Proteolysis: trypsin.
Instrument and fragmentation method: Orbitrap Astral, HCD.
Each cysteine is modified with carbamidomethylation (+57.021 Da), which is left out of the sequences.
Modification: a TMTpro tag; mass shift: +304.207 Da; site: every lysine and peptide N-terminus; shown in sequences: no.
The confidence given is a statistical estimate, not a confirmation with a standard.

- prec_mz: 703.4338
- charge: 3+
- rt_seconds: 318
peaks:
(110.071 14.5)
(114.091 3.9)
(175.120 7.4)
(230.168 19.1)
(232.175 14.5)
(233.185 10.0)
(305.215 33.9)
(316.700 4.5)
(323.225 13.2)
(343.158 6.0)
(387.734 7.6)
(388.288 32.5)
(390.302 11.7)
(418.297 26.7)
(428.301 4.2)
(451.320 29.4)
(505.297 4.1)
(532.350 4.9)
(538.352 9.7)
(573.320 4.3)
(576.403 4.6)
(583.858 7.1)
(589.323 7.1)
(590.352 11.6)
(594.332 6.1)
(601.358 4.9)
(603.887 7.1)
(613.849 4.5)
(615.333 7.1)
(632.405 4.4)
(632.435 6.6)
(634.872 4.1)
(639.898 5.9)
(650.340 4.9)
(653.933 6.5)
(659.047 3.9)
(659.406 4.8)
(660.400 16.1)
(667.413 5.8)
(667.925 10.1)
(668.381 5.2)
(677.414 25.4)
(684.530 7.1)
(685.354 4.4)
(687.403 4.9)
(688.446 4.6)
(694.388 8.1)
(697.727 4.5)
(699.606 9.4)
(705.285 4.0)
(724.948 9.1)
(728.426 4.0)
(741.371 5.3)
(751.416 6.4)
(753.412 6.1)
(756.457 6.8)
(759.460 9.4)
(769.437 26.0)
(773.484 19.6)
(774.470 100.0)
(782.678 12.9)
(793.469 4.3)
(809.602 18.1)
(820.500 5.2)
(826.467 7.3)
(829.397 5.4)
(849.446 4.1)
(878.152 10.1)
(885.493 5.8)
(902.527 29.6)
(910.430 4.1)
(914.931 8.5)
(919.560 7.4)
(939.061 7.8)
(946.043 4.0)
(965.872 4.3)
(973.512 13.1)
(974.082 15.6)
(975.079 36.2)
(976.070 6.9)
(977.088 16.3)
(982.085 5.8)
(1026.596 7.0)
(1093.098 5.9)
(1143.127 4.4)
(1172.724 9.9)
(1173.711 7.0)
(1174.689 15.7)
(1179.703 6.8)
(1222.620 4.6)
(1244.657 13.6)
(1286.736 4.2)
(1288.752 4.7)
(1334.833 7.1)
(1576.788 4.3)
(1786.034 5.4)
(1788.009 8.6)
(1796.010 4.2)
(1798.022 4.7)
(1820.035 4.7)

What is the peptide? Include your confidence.
LNQLEKPPEK
Chance of being right: 99%

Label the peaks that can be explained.
whole tag 305.22; y4^2+ 387.73; a1 390.30; b1 418.30; y1 451.32; b2 532.35; y5^2+ 603.89; a3 632.41; y3-H2O 659.41; b3 660.40; b6^2+ 667.93; y3 677.41; y7^2+ 724.95; b4-NH3 756.46; b4 773.48; y4 774.47; b9-H2O^2+ 820.50; b5-NH3 885.49; b5 902.53; b6 1334.83

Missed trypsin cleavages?
It has none.

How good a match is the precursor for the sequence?
Since the calculated m/z is 703.4347, the error works out to -1.3 ppm.

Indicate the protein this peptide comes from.
Actin-associated protein FAM107A (FAM107A, O95990), residues 107 to 116.